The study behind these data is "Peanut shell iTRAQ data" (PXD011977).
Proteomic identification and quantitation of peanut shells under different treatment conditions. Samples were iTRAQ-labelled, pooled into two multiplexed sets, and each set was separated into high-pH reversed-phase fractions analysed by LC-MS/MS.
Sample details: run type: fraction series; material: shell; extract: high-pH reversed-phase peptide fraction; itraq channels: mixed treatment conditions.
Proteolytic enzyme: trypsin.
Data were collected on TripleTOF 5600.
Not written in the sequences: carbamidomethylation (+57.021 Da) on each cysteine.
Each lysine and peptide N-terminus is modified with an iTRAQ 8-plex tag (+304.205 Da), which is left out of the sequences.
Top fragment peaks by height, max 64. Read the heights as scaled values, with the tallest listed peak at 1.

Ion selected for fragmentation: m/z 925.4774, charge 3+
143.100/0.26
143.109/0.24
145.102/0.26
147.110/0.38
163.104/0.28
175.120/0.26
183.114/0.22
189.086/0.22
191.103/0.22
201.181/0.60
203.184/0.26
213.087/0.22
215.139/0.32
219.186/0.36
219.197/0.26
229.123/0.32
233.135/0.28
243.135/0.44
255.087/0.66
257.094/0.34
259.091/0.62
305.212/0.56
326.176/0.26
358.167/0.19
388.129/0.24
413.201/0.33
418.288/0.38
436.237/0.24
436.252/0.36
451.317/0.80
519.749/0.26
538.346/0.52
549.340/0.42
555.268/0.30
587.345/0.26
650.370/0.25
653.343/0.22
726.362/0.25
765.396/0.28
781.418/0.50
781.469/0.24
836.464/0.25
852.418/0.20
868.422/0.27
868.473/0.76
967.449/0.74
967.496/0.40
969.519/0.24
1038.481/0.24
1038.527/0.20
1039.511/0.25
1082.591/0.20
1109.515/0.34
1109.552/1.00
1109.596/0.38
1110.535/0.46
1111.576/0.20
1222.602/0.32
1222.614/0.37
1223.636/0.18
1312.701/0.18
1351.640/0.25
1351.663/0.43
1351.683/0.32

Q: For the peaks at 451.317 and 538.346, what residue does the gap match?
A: The gap equals 87.029 and corresponds to serine (S), which has a residue mass of 87.032.

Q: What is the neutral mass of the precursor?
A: M = (m/z − 1.00728) × 3 = 2773.410 Da.

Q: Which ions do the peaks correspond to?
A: 451.32: y1 +K; 538.35: y2 +S; 868.47: y6; 1082.59: y8 +TL; 436.25: b1 +M; 549.34: b2 +L; 1038.53: b7; 1109.55: b8 +A; 1222.61: b9 +L; 1351.66: b10 +E; 305.21: intact tag

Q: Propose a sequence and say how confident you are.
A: MLTDSDAALEVLETLSGADSK
Match probability: 99%
Alternatives: none